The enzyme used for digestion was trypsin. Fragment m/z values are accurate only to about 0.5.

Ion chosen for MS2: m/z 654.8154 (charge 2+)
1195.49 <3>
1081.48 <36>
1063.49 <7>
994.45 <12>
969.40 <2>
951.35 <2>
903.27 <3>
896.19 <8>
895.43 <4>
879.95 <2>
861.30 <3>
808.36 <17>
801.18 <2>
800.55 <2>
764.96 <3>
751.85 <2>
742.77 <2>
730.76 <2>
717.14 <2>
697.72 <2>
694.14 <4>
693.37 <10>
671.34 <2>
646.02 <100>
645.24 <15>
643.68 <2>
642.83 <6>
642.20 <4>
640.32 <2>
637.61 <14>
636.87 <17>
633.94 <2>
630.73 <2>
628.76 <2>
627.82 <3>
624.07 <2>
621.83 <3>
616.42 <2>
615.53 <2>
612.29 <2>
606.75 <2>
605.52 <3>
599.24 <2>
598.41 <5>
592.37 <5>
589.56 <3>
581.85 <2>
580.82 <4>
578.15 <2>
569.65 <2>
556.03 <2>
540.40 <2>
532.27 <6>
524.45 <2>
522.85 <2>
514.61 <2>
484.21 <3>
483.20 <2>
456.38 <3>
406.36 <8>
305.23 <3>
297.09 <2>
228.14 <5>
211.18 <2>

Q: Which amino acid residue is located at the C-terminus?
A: K (lysine).

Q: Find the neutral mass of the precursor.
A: With 1.00728 as the proton mass, (m/z − 1.00728) × 2 = 1307.616 Da.

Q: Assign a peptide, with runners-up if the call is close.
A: INSWDTWTSAK, very high

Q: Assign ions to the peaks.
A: {"211.18": "b2-NH3", "228.14": "b2", "305.23": "y3", "406.36": "y4", "483.20": "b4-H2O", "484.21": "b4-NH3", "592.37": "y5", "616.42": "b5", "646.02": "p-H2O²⁺", "693.37": "y6", "808.36": "y7", "903.27": "b7", "994.45": "y8", "1081.48": "y9", "1195.49": "y10"}

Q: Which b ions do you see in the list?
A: b2, b5 and b7.

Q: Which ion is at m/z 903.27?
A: m/z 903.27 corresponds to b7, i.e. the first 7 residues (INSWDTW), charge 1+.

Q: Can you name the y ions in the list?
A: y3, y4, y5, y6, y7, y8, y9 and y10.